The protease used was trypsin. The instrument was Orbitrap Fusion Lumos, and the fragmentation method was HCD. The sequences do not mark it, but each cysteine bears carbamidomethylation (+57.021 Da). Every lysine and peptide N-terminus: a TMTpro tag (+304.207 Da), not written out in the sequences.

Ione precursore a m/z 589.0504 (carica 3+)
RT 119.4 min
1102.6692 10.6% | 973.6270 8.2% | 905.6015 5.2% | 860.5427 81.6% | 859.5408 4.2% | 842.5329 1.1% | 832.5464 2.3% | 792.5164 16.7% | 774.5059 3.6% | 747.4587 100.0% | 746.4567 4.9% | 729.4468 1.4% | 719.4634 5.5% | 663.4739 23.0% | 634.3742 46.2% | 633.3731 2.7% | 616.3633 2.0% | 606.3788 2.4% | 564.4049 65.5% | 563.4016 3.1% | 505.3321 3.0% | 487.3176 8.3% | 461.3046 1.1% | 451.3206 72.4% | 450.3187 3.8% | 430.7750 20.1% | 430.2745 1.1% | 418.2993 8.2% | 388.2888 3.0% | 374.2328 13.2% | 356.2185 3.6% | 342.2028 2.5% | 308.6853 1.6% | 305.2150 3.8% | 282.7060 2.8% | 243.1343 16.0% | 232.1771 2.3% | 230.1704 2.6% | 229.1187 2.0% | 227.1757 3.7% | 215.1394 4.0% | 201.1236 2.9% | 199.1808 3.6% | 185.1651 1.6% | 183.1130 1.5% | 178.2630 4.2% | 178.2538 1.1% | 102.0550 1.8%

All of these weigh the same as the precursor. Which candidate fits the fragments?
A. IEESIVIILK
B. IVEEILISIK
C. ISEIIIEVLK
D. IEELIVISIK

C fits best.

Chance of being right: 99%
Fragment assignments:
  747.4587 b4
  860.5427 b5
  451.3206 y1
  564.4049 y2
  634.3742 b3
  663.4739 y3
  792.5164 y4
  243.1343 EI internal
  1102.6692 b7
  487.3176 b2-H2O
  418.2993 b1
  973.6270 b6
  719.4634 a4
  905.6015 y5
  215.1394 EI-CO internal
  305.2150 whole tag
  227.1757 II internal
  774.5059 y4-H2O
  356.2185 EII internal
  199.1808 II-CO internal
  505.3321 b2
  201.1236 EV-CO internal
  282.7060 y2++
  342.2028 IEV internal
  606.3788 a3
  832.5464 a5
  229.1187 EV internal
  616.3633 b3-H2O
  102.0550 immonium E
  729.4468 b4-H2O
  842.5329 b5-H2O